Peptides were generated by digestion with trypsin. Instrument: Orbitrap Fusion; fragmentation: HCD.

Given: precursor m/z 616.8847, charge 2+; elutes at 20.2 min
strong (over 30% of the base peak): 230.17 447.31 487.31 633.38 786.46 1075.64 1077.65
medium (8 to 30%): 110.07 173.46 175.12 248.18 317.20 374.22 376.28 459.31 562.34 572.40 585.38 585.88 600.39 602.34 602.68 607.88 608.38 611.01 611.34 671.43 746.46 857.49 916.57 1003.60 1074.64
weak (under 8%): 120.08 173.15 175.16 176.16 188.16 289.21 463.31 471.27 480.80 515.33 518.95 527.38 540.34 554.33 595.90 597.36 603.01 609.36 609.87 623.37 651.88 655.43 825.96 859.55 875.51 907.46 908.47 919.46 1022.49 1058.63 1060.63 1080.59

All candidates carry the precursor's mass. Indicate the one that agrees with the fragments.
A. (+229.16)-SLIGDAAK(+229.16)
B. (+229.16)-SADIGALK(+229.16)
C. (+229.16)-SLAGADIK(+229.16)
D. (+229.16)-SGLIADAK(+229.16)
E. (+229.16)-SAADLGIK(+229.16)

Selected: D, (+229.16)-SGLIADAK(+229.16). Counting the matched b and y ions gives 8 for A, 4 for B, 4 for C, 14 for D and 4 for E.

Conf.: secure, 99%
Peak annotations: cleaved tag at 230.17, a1 at 289.21, b1 at 317.20, b2 at 374.22, y1 at 376.28, y2 at 447.31, a3 at 459.31, b3 at 487.31, y3 at 562.34, a4 at 572.40, b4 at 600.39, p-H2O^2+ at 607.88, p-H2O^2+ isotope at 608.38, y4 at 633.38, b5 at 671.43, y5 at 746.46, b6 at 786.46, b7 at 857.49, y6 at 859.55, y7 at 916.57